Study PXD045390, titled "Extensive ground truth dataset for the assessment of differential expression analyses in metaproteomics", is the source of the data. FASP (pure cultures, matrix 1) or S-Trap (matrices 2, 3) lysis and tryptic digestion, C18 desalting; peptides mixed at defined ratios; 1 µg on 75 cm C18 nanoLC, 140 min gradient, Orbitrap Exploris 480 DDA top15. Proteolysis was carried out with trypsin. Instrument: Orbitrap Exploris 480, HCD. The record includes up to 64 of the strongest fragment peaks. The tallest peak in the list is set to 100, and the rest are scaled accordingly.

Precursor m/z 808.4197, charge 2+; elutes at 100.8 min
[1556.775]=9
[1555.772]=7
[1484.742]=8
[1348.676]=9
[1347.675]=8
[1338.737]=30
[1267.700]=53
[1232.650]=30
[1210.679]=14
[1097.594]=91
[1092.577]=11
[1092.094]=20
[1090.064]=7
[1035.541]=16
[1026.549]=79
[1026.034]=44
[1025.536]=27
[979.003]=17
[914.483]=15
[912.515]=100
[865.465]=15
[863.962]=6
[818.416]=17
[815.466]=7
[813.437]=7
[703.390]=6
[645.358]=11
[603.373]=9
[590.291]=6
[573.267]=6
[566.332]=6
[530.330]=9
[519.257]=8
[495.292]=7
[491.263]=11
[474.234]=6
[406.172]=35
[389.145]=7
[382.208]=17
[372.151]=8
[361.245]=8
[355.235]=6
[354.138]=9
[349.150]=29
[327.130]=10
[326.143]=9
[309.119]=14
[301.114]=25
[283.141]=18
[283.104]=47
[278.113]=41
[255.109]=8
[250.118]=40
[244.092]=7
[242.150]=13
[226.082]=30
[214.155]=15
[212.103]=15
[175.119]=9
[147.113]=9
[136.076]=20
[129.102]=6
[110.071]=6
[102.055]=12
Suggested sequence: NYAGIANPAVDELIR (90%)
Mods: none
Monoisotopic mass: 1614.8366 Da
Error: -7.3 ppm
Intensity explained: 57%
Bonds covered: 10 of 14
Measured neutral mass: 1614.825 Da
Assignments:
[1556.775]=9 = ?
[1555.772]=7 = ?
[1484.742]=8 = ?
[1348.676]=9 = ?
[1347.675]=8 = ?
[1338.737]=30 = y13
[1267.700]=53 = y12
[1232.650]=30 = ?
[1210.679]=14 = y11
[1097.594]=91 = y10
[1092.577]=11 = ?
[1092.094]=20 = ?
[1090.064]=7 = ?
[1035.541]=16 = ?
[1026.549]=79 = y9
[1026.034]=44 = ?
[1025.536]=27 = ?
[979.003]=17 = ?
[914.483]=15 = ?
[912.515]=100 = y8
[865.465]=15 = ?
[863.962]=6 = ?
[818.416]=17 = ?
[815.466]=7 = y7
[813.437]=7 = ?
[703.390]=6 = ?
[645.358]=11 = y5
[603.373]=9 = ?
[590.291]=6 = b6
[573.267]=6 = b6-NH3
[566.332]=6 = ?
[530.330]=9 = y4
[519.257]=8 = b5
[495.292]=7 = ?
[491.263]=11 = a5
[474.234]=6 = ?
[406.172]=35 = b4
[389.145]=7 = b4-NH3
[382.208]=17 = internal NPAV
[372.151]=8 = ?
[361.245]=8 = ?
[355.235]=6 = ?
[354.138]=9 = ?
[349.150]=29 = b3
[327.130]=10 = ?
[326.143]=9 = ?
[309.119]=14 = ?
[301.114]=25 = ?
[283.141]=18 = internal ANP
[283.104]=47 = ?
[278.113]=41 = b2
[255.109]=8 = ?
[250.118]=40 = a2
[244.092]=7 = ?
[242.150]=13 = internal AGI
[226.082]=30 = ?
[214.155]=15 = ?
[212.103]=15 = internal NP
[175.119]=9 = y1
[147.113]=9 = ?
[136.076]=20 = imm. Y
[129.102]=6 = ?
[110.071]=6 = ?
[102.055]=12 = imm. E
Probably co-isolated: ENGAPNAVIAHDPNGVFDIETLK [z=3] - 147.113 [y1], 244.092 [b2], 301.114 [b3], 361.245 [y3], 372.151 [b4], 603.373 [y5], 865.465 [y7], 1232.650 [y11], 1347.675 [y12], 1484.742 [y13], 1555.772 [y14]